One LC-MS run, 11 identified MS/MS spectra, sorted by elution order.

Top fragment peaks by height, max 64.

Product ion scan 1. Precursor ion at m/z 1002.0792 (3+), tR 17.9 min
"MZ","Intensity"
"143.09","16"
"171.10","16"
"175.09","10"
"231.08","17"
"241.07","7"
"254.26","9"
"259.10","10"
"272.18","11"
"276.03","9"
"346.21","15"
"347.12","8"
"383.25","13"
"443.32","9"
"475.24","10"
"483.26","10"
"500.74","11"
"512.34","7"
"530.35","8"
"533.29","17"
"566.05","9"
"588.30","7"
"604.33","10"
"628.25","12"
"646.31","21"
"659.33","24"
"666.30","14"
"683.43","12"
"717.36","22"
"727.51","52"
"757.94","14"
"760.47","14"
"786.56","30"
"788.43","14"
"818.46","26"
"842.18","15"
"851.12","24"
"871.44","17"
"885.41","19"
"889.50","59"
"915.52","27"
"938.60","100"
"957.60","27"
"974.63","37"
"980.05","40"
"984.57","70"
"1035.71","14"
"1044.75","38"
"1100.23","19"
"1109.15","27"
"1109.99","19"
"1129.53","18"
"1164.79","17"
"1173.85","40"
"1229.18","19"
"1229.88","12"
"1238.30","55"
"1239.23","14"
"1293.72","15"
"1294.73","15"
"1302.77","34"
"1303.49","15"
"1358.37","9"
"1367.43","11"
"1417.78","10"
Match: VATEEEEEEEEEGANSIEDSNSNHGNR
Confidence: 0.99
Formula: C116H178N36O58
Calculated monoisotopic mass: 3003.2086 Da
Precursor mass error: +2.4 ppm
Measured neutral mass: 3003.216 Da
Labelled peaks: {"175.09": "y1", "346.21": "y3", "483.26": "y4", "885.41": "y8", "443.32": "y8^2", "500.74": "y9^2", "1129.53": "y10", "757.94": "y14^2", "786.56": "y15^2", "851.12": "y16^2", "915.52": "y17^2", "980.05": "y18^2", "1044.75": "y19^2", "1109.15": "y20^2", "1173.85": "y21^2", "1238.30": "y22^2", "1302.77": "y23^2", "1367.43": "y24^2", "1417.78": "y25^2", "171.10": "b2", "272.18": "b3", "530.35": "b5", "659.33": "b6", "788.43": "b7", "588.30": "b10^2", "938.60": "b17^2", "666.30": "y6-H2O", "1229.18": "y22-H2O^2", "1293.72": "y23-H2O^2", "254.26": "b3-H2O", "383.25": "b4-H2O", "512.34": "b5-H2O", "143.09": "a2"}

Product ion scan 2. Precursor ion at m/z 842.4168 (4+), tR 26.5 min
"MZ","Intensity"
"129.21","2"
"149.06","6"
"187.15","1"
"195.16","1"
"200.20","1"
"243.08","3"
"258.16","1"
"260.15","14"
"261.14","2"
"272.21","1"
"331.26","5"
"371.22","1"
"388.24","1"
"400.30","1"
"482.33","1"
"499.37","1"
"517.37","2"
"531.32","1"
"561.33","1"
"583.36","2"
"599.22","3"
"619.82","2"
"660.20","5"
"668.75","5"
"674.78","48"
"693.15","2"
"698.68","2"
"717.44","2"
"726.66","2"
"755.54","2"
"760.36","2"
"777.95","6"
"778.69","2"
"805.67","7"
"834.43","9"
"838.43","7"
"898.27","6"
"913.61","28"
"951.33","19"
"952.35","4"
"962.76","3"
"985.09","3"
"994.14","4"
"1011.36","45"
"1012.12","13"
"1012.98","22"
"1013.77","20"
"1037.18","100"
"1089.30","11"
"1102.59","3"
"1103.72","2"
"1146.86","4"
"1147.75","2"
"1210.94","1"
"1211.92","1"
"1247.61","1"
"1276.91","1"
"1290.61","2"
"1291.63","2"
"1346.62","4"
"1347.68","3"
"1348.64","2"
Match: MQAGEIGEMKDGVPEGTQLQAHRNPTYRPR
Confidence: 0.99
Formula: C141H228N46O46S2
Calculated monoisotopic mass: 3365.6357 Da
Precursor mass error: +0.7 ppm
Measured neutral mass: 3365.638 Da
Labelled peaks: {"898.27": "y15^2", "962.76": "y16^2", "1011.36": "y17^2", "674.78": "y17^3", "1089.30": "y19^2", "1146.86": "y20^2", "913.61": "y24^3", "994.14": "y26^3", "1012.98": "y27^3", "260.15": "b2", "331.26": "b3", "517.37": "b5", "1346.62": "b13", "243.08": "b2-NH3", "777.95": "b15-H2O^2", "1347.68": "b13 13C"}

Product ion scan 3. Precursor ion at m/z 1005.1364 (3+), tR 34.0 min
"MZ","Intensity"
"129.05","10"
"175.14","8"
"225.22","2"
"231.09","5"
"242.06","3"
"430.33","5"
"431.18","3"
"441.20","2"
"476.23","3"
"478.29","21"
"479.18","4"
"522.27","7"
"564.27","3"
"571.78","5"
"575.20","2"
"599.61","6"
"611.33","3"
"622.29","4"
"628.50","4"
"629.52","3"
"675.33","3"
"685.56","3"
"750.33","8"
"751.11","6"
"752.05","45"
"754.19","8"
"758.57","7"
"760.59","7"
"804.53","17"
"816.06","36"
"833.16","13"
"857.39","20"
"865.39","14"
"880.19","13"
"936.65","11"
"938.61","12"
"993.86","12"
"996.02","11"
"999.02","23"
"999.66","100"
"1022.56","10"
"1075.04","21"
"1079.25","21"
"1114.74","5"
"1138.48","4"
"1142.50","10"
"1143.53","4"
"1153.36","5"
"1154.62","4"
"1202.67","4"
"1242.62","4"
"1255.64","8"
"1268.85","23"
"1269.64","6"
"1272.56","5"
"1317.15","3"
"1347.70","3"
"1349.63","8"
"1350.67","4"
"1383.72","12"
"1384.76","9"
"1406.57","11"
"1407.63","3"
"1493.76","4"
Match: SHRTEMDWVLKHSGPNSADSANDGFVR
Confidence: 0.99
Formula: C127H193N41O43S
Calculated monoisotopic mass: 3012.3897 Da
Precursor mass error: -0.8 ppm
Measured neutral mass: 3012.387 Da
Labelled peaks: {"175.14": "y1", "478.29": "y4", "865.39": "y8", "1138.48": "y11", "1349.63": "y13", "675.33": "y13^2", "1406.57": "y14", "1493.76": "y15", "816.06": "y16^2", "880.19": "y17^2", "936.65": "y18^2", "1079.25": "y20^2", "1317.15": "y24^2", "225.22": "b2", "611.33": "b5", "857.39": "b7", "522.27": "b8^2", "1142.50": "b9", "571.78": "b9^2", "1255.64": "b10", "628.50": "b10^2", "1383.72": "b11", "804.53": "b13^2", "833.16": "b14^2", "938.61": "b16^2", "1075.04": "b19^2", "1268.85": "b23^2", "752.05": "b12-H2O^2 or y21-H2O^3", "479.18": "y4 13C", "1143.53": "b9 13C", "1350.67": "y13 13C", "1384.76": "b11 13C", "1407.63": "y14 13C"}

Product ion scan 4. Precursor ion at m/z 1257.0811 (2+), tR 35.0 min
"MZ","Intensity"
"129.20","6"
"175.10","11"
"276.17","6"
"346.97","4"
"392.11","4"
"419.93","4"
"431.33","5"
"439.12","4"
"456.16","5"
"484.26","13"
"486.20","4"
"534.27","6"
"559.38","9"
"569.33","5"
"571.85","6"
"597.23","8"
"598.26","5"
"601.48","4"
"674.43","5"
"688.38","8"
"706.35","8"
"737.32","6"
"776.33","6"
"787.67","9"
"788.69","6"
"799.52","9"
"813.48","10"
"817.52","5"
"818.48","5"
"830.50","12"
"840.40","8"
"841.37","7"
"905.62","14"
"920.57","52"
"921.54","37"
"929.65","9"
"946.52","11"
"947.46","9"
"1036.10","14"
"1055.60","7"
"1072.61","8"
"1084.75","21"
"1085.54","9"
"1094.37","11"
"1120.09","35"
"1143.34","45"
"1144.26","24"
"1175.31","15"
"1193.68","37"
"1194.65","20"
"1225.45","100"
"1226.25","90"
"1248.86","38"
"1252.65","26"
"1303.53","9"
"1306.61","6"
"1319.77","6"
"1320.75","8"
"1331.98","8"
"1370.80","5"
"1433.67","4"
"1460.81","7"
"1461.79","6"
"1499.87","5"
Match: M(+15.99)QAHIQDLEEQLDEEEGARQK
Confidence: 0.99
Formula: C102H165N31O41S
Calculated monoisotopic mass: 2512.1500 Da
Precursor mass error: -0.9 ppm
Measured neutral mass: 2512.148 Da
Labelled peaks: {"431.33": "y3", "559.38": "y5", "688.38": "y6", "817.52": "y7", "946.52": "y8", "276.17": "b2", "484.26": "b4", "597.23": "b5", "840.40": "b7", "129.20": "y1-H2O", "799.52": "y7-H2O", "1193.68": "b10-H2O", "456.16": "a4", "569.33": "a5"}

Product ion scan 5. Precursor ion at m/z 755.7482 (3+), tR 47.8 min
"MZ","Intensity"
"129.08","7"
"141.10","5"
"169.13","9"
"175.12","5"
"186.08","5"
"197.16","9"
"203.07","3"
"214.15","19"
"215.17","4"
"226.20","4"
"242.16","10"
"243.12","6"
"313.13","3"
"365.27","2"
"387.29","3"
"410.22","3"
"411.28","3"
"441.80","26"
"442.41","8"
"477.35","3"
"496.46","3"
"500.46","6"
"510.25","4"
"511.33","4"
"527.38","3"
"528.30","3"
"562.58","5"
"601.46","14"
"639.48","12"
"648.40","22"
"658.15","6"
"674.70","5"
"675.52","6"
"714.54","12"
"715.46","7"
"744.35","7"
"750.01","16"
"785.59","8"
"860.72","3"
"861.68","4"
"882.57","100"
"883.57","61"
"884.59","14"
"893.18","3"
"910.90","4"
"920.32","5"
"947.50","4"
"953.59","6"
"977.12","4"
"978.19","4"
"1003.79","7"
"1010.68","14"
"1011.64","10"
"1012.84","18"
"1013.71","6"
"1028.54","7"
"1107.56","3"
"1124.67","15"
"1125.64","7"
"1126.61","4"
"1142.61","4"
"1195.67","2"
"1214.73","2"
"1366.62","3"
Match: QIANTKGNENANGAPAITLLVR
Confidence: 0.99
Formula: C96H165N31O32
Calculated monoisotopic mass: 2264.2237 Da
Precursor mass error: -0.4 ppm
Measured neutral mass: 2264.223 Da
Labelled peaks: {"175.12": "y1", "387.29": "y3", "500.46": "y4", "601.46": "y5", "714.54": "y6", "785.59": "y7", "882.57": "y8", "441.80": "y8^2", "953.59": "y9", "477.35": "y9^2", "1010.68": "y10", "1124.67": "y11", "1195.67": "y12", "977.12": "y19^2", "1012.84": "y20^2", "242.16": "b2", "313.13": "b3", "410.22": "b4-NH3", "510.25": "b5-H2O", "511.33": "b5-NH3", "639.48": "b6-NH3", "214.15": "a2", "750.01": "prec-H2O^3", "715.46": "y6 13C", "1011.64": "y10 13C", "1125.64": "y11 13C"}

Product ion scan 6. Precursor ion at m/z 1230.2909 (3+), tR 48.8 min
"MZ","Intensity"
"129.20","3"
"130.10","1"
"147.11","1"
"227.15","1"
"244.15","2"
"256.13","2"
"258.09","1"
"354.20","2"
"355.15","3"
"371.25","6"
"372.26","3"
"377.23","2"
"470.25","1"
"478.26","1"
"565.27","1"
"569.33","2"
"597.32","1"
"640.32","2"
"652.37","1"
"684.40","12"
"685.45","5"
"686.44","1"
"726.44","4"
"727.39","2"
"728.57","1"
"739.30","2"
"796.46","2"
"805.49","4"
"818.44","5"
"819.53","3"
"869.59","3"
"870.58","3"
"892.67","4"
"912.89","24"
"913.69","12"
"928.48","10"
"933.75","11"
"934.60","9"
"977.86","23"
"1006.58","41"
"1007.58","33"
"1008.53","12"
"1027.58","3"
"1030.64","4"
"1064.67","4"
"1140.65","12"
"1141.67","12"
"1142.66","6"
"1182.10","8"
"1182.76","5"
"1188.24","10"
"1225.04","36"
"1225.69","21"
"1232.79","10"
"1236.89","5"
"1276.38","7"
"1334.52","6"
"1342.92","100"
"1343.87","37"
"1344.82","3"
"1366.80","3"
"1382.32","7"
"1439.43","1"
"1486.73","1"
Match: RVDVVDEDVLPEKNQEPPALARPDPGLSSSTTEK
Confidence: 0.99
Formula: C157H258N44O58
Calculated monoisotopic mass: 3687.8592 Da
Precursor mass error: -2.2 ppm
Measured neutral mass: 3687.851 Da
Labelled peaks: {"147.11": "y1", "377.23": "y3", "478.26": "y4", "652.37": "y6", "739.30": "y7", "1006.58": "y10", "912.89": "y18^2", "371.25": "b3", "684.40": "b6", "928.48": "b8", "1027.58": "b9", "1140.65": "b10", "1366.80": "b12", "933.75": "b16^2", "1030.64": "b18^2", "685.45": "b6 13C", "1007.58": "y10 13C"}

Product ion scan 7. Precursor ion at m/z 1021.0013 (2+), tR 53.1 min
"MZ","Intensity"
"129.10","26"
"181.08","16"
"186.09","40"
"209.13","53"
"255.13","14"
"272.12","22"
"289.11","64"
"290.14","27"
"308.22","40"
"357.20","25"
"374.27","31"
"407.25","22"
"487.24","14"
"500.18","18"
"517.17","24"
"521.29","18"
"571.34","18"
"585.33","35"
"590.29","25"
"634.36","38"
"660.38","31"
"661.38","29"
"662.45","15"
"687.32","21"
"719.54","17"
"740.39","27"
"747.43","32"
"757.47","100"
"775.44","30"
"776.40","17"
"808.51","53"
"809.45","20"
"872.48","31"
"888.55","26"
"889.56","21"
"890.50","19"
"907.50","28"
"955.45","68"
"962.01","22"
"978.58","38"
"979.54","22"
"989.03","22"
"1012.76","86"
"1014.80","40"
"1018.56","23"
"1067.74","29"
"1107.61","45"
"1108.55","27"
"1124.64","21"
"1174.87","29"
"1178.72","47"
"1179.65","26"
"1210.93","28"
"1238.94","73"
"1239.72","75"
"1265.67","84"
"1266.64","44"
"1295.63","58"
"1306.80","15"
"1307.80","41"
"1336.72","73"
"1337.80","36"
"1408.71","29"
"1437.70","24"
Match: ANCIDSTASAEAVFASEVKK
Confidence: 0.99
Formula: C86H141N23O32S
Calculated monoisotopic mass: 2039.9834 Da
Precursor mass error: +2.3 ppm
Measured neutral mass: 2039.988 Da
Labelled peaks: {"374.27": "y3", "590.29": "y5", "661.38": "y6", "808.51": "y7", "907.50": "y8", "978.58": "y9", "1107.61": "y10", "1178.72": "y11", "1265.67": "y12", "1336.72": "y13", "1437.70": "y14", "719.54": "y14^2", "186.09": "b2", "289.11": "b3", "517.17": "b5", "129.10": "y1-H2O", "357.20": "y3-NH3", "272.12": "b3-NH3", "500.18": "b5-NH3", "687.32": "b7-H2O", "662.45": "y6 13C", "809.45": "y7 13C", "979.54": "y9 13C", "1108.55": "y10 13C", "1179.65": "y11 13C", "1266.64": "y12 13C", "1337.80": "y13 13C"}

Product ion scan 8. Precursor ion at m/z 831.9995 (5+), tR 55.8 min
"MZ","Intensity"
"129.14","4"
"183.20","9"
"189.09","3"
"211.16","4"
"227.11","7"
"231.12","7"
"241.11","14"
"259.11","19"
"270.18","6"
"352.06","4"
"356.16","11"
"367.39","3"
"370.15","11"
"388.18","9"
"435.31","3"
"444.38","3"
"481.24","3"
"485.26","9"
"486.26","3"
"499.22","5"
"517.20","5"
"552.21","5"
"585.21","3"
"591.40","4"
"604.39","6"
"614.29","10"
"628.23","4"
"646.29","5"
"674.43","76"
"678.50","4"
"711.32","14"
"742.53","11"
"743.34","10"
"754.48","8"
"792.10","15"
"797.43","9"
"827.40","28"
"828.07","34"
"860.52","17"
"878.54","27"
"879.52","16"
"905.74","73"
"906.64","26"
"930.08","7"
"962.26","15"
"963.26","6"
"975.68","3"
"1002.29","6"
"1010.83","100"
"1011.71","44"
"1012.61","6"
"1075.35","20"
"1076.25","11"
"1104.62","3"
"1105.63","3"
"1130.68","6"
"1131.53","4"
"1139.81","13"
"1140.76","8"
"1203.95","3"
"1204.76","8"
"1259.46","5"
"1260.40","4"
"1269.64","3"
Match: STVFKTTIPEEEEEEEEEPIGVAVEEERFHQQGAPR
Confidence: 0.90
Formula: C179H275N47O67
Calculated monoisotopic mass: 4154.9556 Da
Precursor mass error: +1.3 ppm
Measured neutral mass: 4154.961 Da
Labelled peaks: {"742.53": "y12^2", "792.10": "y13^2", "827.40": "y14^2", "905.74": "y16^2", "962.26": "y17^2", "1010.83": "y18^2", "674.43": "y18^3", "1075.35": "y19^2", "1139.81": "y20^2", "189.09": "b2", "435.31": "b4", "878.54": "b8", "975.68": "b9", "1104.62": "b10", "1130.68": "y20-H2O^2", "270.18": "b3-H2O", "646.29": "b6-H2O", "860.52": "b8-H2O", "879.52": "b8 13C", "1105.63": "b10 13C"}

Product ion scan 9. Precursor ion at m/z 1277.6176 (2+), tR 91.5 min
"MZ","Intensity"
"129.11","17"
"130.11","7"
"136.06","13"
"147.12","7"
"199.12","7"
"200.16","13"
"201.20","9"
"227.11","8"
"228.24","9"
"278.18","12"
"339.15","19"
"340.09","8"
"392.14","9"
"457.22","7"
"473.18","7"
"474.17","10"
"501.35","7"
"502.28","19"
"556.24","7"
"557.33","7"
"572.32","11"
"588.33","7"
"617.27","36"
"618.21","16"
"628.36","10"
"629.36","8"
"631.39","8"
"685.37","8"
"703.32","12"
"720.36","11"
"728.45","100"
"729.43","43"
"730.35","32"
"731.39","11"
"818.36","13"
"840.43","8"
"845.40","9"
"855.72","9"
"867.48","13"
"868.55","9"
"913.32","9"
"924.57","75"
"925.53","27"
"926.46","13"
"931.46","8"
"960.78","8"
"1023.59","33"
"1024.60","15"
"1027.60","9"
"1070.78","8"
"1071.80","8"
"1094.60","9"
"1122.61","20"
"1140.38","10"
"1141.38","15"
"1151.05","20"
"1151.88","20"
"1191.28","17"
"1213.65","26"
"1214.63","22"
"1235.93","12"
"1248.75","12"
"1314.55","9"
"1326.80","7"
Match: (-17.03)-QNLYDLDEDDDIVVPVPPKQMK
Confidence: 0.99
Formula: C113H176N26O39S
Calculated monoisotopic mass: 2553.2309 Da
Precursor mass error: -4.0 ppm
Measured neutral mass: 2553.221 Da
Labelled peaks: {"147.12": "y1", "278.18": "y2", "631.39": "y5", "728.45": "y6", "924.57": "y8", "1023.59": "y9", "1122.61": "y10", "855.72": "y15^2", "339.15": "b3", "502.28": "b4", "617.27": "b5", "845.40": "b7", "129.11": "y1-H2O", "474.17": "a4", "136.06": "imm(Y)", "618.21": "b5 13C", "729.43": "y6 13C", "925.53": "y8 13C", "1024.60": "y9 13C"}

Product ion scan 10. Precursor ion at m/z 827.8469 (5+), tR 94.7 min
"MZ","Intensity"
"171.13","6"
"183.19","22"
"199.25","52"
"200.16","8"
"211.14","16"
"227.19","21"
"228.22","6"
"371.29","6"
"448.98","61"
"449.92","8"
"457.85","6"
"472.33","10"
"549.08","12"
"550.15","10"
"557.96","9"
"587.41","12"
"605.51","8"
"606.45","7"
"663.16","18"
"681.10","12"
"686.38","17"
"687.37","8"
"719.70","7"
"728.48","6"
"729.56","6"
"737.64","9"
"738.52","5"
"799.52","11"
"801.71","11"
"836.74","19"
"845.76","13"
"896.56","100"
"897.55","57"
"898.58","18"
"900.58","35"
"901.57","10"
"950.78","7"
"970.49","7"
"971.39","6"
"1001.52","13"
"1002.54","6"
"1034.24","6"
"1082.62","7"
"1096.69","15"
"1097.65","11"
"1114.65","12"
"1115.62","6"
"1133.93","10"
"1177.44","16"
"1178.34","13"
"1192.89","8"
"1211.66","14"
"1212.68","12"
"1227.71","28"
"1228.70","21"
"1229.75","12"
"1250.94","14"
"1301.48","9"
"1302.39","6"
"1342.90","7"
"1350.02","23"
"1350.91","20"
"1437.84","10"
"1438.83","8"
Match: LLEGEESRISLPLPTFSSLNLRETNLESLPLVDTHSK
Confidence: 0.99
Formula: C182H300N48O61
Calculated monoisotopic mass: 4134.1849 Da
Precursor mass error: +3.2 ppm
Measured neutral mass: 4134.198 Da
Labelled peaks: {"371.29": "y3", "472.33": "y4", "587.41": "y5", "686.38": "y6", "799.52": "y7", "896.56": "y8", "448.98": "y8^2", "1096.69": "y10", "1133.93": "y20^2", "1177.44": "y21^2", "1250.94": "y22^2", "1350.02": "y24^2", "900.58": "y24^3", "227.19": "b2", "457.85": "b8^2", "1114.65": "b10", "557.96": "b10^2", "1227.71": "b11", "663.16": "b12^2", "1437.84": "b13", "719.70": "b13^2", "199.25": "a2", "1301.48": "y23^2 or b35^3", "687.37": "y6 13C", "897.55": "y8 13C", "1097.65": "y10 13C", "1115.62": "b10 13C", "1228.70": "b11 13C", "1438.83": "b13 13C"}

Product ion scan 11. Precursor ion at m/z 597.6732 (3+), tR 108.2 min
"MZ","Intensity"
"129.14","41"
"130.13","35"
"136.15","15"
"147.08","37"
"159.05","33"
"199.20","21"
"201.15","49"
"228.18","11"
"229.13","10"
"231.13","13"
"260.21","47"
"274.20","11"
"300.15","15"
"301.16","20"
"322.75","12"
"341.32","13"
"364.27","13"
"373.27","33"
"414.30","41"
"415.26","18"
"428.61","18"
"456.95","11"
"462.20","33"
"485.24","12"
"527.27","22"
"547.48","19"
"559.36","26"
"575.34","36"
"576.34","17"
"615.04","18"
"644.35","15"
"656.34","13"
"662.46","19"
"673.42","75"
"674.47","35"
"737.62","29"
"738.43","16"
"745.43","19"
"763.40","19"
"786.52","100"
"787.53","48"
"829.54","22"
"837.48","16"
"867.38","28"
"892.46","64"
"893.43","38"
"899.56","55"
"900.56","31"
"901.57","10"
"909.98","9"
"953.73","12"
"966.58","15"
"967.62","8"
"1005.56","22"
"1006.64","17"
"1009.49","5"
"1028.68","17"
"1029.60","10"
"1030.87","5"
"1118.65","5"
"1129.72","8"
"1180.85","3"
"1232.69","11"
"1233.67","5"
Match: KFDAISTELLNWILK
Confidence: 0.99
Formula: C85H135N19O23
Calculated monoisotopic mass: 1789.9978 Da
Precursor mass error: -0.0 ppm
Measured neutral mass: 1789.998 Da
Labelled peaks: {"147.08": "y1", "260.21": "y2", "373.27": "y3", "559.36": "y4", "673.42": "y5", "786.52": "y6", "899.56": "y7", "1028.68": "y8", "1129.72": "y9", "462.20": "b4", "575.34": "b5", "662.46": "b6", "763.40": "b7", "892.46": "b8", "1005.56": "b9", "1118.65": "b10", "1232.69": "b11", "129.14": "y1-H2O", "644.35": "b6-H2O", "745.43": "b7-H2O", "656.34": "y5-NH3 or y11-H2O^2", "159.05": "imm(W)", "576.34": "b5 13C", "674.47": "y5 13C", "787.53": "y6 13C", "893.43": "b8 13C", "900.56": "y7 13C", "1006.64": "b9 13C", "1029.60": "y8 13C", "1233.67": "b11 13C"}

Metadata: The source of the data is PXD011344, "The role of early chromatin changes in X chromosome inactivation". organism=Mus musculus. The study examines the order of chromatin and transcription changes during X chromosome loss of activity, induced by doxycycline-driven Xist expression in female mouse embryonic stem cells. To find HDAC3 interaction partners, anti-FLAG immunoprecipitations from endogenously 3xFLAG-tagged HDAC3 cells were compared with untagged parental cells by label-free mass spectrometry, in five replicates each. Recorded for this sample: strain: TX1072 female embryonic stem cell line or derived clone; material: embryonic stem cell nuclear extract; extract: anti-FLAG immunoprecipitation, on-bead digest. The digestion used trypsin. Instrument and fragmentation method: Orbitrap Fusion, HCD. Fragment m/z values are accurate only to about 0.5.